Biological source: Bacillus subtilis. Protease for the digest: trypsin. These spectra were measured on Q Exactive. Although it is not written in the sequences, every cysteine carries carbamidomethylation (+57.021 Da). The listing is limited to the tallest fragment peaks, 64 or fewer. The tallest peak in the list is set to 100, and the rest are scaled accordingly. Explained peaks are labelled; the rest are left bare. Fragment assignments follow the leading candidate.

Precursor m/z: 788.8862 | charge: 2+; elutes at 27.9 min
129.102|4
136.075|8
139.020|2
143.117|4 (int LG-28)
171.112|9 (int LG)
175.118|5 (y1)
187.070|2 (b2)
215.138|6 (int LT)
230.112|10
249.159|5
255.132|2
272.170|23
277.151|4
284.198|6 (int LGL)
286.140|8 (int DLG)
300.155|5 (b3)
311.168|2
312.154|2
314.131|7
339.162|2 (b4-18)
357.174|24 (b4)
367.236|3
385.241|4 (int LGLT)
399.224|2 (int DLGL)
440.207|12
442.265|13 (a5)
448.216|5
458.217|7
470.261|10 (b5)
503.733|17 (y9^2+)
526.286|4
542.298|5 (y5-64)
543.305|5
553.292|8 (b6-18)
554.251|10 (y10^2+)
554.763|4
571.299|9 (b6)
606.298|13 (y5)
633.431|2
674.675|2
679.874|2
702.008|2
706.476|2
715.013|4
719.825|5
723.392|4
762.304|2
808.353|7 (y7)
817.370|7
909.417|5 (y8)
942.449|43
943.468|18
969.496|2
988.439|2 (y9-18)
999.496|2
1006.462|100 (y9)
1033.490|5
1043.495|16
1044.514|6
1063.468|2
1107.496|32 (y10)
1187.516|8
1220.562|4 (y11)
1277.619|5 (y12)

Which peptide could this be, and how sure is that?
ADLGLTPTSDGNM(+15.99)IR (99%)

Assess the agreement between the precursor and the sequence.
Calculated m/z: 788.8854; error: +1.0 ppm.

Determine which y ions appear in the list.
y1, y5, y7, y8, y9, y10, y11 and y12.

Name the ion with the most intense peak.
m/z 1006.462: y9, the last 9 residues (PTSDGNMIR), charge 1+.